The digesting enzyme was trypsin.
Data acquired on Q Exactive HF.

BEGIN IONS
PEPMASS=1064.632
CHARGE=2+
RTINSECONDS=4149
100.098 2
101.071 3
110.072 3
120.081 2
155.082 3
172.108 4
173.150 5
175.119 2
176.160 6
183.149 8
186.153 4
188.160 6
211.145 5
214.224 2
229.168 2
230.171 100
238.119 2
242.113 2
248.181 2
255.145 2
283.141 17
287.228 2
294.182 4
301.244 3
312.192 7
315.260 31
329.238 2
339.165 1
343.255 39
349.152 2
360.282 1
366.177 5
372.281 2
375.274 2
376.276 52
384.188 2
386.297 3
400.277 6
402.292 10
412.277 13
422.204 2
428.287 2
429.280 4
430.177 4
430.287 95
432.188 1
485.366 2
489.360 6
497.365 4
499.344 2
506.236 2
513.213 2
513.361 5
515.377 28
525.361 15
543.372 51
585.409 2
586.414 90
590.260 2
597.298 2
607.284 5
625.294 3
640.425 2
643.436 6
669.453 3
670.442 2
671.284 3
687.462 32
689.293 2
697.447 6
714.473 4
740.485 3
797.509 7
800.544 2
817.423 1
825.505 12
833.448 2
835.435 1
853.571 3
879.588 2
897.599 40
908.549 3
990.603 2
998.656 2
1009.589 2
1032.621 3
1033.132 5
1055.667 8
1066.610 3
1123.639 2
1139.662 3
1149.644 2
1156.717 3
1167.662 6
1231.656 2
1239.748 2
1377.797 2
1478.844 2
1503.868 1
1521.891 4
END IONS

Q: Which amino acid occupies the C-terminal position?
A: Lysine, symbol K.

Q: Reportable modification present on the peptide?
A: Yes, the peptide carries a TMT 6/10/11-plex tag on the N-terminus, oxidation on M7 and a TMT 6/10/11-plex tag on K16.

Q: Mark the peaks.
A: tag ion at 230.171, b2 at 430.287, y3 at 586.414, y1 at 376.276, b3 at 543.372, y6 at 897.599, b1 at 343.255, y4 at 687.462, a1 at 315.260, a3 at 515.377, internal PGQ at 283.141, b3-H2O at 525.361, b2-H2O at 412.277, b6 at 825.505, a2 at 402.292, y8 at 1055.667, internal LP-CO at 183.149, internal TPI at 312.192, a6 at 797.509, b10-CH4SO at 1167.662, y2 at 489.360, b5 at 697.447, internal LP at 211.145, y13-CH4SO at 1521.891, internal PGQM[+15.9949] at 430.177, internal TPI-H2O at 294.182, imm Q at 101.071, y4-H2O at 669.453, b9-CH4SO at 1066.610, y9 at 1156.717, internal PG at 155.082, b4 at 640.425, y7 at 998.656, b8-CH4SO at 1009.589, y10-CH4SO at 1239.748, y5 at 800.544, y6-H2O at 879.588, b10 at 1231.656, b12-CH4SO at 1377.797, b13-CH4SO at 1478.844

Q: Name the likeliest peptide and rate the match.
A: [+229.1629]-ISLPGQM[+15.9949]TGTPITPLK[+229.1629]
Posterior probability: 0.99
Runners-up: none

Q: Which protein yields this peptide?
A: Golgi reassembly-stacking protein 2 (Gorasp2, Q99JX3), residues 213 to 228.

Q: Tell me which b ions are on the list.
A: b1, b2, b3, b4, b5, b6 and b10.